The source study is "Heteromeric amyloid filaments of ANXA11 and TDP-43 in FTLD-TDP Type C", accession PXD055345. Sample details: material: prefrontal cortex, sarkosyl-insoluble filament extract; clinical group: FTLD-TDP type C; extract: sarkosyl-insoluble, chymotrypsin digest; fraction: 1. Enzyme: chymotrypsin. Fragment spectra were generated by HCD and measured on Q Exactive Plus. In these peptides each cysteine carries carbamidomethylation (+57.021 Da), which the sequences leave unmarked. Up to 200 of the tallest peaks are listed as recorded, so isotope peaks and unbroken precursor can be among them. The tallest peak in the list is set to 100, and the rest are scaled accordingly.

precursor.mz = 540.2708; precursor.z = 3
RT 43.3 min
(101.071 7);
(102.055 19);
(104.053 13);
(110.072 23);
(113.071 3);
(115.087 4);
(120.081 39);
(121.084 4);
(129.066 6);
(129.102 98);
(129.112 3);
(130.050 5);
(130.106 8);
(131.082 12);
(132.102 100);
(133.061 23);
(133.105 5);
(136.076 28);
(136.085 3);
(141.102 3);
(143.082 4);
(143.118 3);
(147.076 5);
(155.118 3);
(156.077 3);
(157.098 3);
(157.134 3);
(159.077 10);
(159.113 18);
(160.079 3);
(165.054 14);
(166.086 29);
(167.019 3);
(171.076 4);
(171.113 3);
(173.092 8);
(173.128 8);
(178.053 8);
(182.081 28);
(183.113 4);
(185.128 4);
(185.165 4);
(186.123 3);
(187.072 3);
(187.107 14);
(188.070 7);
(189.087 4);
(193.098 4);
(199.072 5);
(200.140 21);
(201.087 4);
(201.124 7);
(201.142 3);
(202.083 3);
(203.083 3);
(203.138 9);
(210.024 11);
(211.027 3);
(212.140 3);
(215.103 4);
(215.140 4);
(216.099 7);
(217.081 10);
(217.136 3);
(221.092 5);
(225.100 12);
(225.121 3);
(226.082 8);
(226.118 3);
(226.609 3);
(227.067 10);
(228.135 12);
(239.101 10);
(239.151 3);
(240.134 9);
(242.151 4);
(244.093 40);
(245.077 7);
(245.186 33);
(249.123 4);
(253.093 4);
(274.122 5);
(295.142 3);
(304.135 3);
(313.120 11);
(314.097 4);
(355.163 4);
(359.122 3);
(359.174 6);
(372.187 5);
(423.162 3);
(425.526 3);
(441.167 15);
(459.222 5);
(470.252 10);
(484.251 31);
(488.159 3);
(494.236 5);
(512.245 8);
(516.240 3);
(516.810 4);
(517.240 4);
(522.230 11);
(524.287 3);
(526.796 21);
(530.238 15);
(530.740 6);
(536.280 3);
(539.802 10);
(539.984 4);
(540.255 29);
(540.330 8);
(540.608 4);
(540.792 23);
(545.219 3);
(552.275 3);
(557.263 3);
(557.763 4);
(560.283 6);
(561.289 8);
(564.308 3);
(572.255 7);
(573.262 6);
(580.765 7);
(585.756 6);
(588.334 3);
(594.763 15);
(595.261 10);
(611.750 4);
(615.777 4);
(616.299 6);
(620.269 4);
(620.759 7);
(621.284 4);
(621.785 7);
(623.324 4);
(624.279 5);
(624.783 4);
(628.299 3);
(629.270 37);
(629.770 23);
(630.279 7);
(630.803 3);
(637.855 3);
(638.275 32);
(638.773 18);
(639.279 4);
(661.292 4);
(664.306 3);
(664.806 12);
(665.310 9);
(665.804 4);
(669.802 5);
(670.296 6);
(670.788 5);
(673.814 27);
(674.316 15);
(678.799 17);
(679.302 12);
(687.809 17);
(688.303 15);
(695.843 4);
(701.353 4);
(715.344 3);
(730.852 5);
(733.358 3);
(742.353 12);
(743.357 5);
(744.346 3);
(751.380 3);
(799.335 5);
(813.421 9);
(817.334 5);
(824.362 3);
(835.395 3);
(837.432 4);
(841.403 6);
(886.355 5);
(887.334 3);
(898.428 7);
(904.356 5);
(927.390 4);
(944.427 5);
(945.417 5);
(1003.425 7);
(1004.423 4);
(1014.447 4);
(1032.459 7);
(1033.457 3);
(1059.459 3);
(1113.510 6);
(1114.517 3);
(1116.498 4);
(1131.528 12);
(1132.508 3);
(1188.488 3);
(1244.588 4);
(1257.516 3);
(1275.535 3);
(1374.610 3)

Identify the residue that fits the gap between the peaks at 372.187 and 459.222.
Peak-to-peak difference 87.035; matches serine (S), residue mass 87.032.

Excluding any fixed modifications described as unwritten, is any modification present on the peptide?
No reportable modification.

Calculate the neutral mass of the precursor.
The calculation (m/z − 1.00728) × 3 returns 1617.791 Da.

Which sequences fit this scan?
DQKSGGKGGEDESVIL
Probability correct: 99%

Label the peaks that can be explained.
101.071: imm(Q)
102.055: imm(E)
132.102: y1
133.105: y1 iso1
202.083: int SGG
216.099: a2
226.082: b2-H2O
227.067: b2-NH3
244.093: b2
245.186: y2
355.163: b3-NH3
359.122: int GGED
372.187: b3
459.222: b4
516.240: b5
530.238: b11++
530.740: b11++ iso1
552.275: y11++
585.756: b12-H2O++
594.763: b12++
595.261: b12++ iso1
629.270: b13-H2O++
629.770: b13-H2O++ iso1
638.275: b13++
638.773: b13++ iso1
639.279: b13++ iso2
678.799: b14-H2O++
679.302: b14-H2O++ iso1
687.809: b14++
701.353: b7
744.346: b15++
944.427: b10
1059.459: b11
1257.516: b13-H2O
1275.535: b13
1374.610: b14

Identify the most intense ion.
Ion y1 is the peak at m/z 132.102: the last residue (L), charge 1+.

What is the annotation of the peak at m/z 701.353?
Ion: b7. m/z: 701.353. Corresponds to the first 7 residues (DQKSGGK), charge 1+.

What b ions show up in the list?
b2, b3, b4, b5, b7, b10, b11, b12, b13, b14 and b15.

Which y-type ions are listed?
y1, y2 and y11.